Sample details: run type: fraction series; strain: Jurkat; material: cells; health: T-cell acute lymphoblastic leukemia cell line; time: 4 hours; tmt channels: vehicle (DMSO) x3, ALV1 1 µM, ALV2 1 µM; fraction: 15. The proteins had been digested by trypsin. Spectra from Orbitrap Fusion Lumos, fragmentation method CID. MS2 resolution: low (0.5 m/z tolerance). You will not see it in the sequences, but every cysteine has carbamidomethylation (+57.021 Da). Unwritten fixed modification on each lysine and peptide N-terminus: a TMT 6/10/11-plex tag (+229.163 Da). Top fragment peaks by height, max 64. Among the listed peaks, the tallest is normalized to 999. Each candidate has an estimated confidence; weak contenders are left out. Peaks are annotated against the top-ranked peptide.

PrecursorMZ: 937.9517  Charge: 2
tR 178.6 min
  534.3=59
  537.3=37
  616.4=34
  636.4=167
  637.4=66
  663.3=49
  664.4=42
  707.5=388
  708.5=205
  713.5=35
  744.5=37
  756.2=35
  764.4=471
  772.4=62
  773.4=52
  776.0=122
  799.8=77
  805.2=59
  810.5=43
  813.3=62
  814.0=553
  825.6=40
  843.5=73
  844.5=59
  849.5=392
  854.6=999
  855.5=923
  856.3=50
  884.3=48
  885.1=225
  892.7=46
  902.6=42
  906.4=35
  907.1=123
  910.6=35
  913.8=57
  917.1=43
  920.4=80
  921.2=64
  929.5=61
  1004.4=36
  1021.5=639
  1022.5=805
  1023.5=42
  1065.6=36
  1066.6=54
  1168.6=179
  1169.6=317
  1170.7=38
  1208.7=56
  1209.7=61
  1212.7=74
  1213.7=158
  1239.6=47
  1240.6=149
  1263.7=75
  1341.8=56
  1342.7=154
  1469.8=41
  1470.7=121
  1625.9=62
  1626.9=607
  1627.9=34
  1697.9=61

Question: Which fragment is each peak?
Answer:
534.3,y5
663.3,y6
810.5,y7
1021.5,y9
1168.6,y10
1239.6,y11
537.3,b3
636.4,b4
707.5,b5
854.6,b6
1065.6,b8
1212.7,b9
1341.8,b10
1469.8,b11
1625.9,b13
906.4,y8-18
1004.4,y9-17
637.4,b4 isotope
708.5,b5 isotope

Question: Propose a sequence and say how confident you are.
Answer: YGSVAFPNFEQGVAC [very high]